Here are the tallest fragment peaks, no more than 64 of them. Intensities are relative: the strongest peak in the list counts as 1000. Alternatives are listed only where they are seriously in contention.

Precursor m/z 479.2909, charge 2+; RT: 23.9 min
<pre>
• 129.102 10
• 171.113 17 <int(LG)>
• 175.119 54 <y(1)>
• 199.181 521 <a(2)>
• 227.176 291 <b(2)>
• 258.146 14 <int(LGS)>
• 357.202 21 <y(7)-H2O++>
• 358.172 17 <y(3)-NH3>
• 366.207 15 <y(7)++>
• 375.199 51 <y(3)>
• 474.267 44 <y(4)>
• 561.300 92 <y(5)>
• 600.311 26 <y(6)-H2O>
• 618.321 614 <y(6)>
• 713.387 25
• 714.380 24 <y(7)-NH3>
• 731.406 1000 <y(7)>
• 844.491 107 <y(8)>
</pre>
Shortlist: {"LLLGSVAER": 0.99}
Calculated mass: 956.5655 Da; Backbone bonds with an ion: 7 of 8; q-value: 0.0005; Source protein: Universal stress protein (Usp) (MMP0585, Q6LZN9); Residues: 121-129; Species: Methanococcus maripaludis; Stretches of unproven order: A7-E8

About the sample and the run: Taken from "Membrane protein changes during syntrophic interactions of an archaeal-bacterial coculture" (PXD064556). The study covers Nitratidesulfovibrio vulgaris str. Hildenborough and Methanococcus maripaludis S2. Recorded for this sample: treatment: monoculture; material: whole cells; medium: CCMA medium, anaerobic, 37 °C; time: stationary phase. The protein sample was treated with trypsin for digestion. MS instrument: Orbitrap Exploris 480 | fragmentation: HCD.